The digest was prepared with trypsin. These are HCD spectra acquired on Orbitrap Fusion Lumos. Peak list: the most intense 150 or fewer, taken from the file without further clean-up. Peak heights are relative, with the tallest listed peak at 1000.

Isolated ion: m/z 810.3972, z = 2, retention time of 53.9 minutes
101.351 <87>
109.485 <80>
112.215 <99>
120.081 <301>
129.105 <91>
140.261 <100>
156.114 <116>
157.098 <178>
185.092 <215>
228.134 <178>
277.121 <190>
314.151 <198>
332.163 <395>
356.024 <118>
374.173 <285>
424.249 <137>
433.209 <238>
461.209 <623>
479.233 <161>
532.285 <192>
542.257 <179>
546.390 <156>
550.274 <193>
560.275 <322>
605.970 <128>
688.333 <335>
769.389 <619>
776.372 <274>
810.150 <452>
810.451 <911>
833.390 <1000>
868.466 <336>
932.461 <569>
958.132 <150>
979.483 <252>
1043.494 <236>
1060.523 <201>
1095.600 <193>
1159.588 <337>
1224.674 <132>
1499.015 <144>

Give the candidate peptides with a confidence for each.
SPFEVQVGPEAGM[Oxidation]QK
Reliability: 99%
Other contenders: none

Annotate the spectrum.
m/z 479.23: y_4+
m/z 550.27: y_5+
m/z 776.37: y_7+
m/z 833.39: y_8+
m/z 932.46: y_9+
m/z 1060.52: y_10+
m/z 1159.59: y_11+
m/z 185.09: b_2+
m/z 332.16: b_3+
m/z 461.21: b_4+
m/z 560.28: b_5+
m/z 688.33: b_6+
m/z 129.11: y_1-H2O+
m/z 868.47: y_9-CH4SO+
m/z 1043.49: y_10-NH3+
m/z 314.15: b_3-H2O+
m/z 542.26: b_5-H2O+
m/z 769.39: b_7-H2O+
m/z 157.10: a_2+
m/z 433.21: a_4+
m/z 532.29: a_5+
m/z 228.13: internal-VQ
m/z 277.12: internal-FE
m/z 374.17: internal-PFE
m/z 120.08: immonium F

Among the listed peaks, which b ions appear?
b2, b3, b4, b5 and b6.

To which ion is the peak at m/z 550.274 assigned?
Assignment for m/z 550.274: y_5+, i.e. the last 5 residues (AGMQK), charge 1+.

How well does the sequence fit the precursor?
The m/z calculates to 810.3903, so the error is +8.5 ppm.

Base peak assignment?
m/z 833.390 = y_8+; the last 8 residues (GPEAGMQK), charge 1+.